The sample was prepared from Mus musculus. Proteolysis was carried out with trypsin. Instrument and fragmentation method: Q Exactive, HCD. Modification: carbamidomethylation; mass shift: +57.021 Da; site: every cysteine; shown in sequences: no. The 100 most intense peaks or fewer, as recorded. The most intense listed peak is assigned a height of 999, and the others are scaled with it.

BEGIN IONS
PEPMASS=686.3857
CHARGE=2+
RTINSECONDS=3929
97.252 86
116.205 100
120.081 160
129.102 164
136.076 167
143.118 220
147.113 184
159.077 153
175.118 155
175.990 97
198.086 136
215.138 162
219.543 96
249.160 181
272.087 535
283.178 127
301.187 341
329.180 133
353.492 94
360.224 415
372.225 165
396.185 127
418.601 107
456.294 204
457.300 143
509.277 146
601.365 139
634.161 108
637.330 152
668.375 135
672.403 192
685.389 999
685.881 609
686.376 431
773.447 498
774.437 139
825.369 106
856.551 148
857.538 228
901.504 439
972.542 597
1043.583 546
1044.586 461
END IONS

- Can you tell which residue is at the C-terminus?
  K, lysine.

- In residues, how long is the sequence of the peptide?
  Residues: 16.

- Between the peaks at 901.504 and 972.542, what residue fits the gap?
  The distance between the peaks is 71.038, which fits the residue mass of alanine (A), 71.037.

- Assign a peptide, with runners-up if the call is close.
  GTGIAAQTAGIAAAAK, probability 0.99

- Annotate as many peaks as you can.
  129.102 is y1-H2O | 147.113 is y1 | 159.077 is b2 | 198.086 is b3-H2O | 301.187 is a4 | 329.180 is b4 | 360.224 is y4 | 601.365 is y7 | 672.403 is y8 | 773.447 is y9 | 901.504 is y10 | 972.542 is y11 | 1043.583 is y12 | 1044.586 is y12 iso1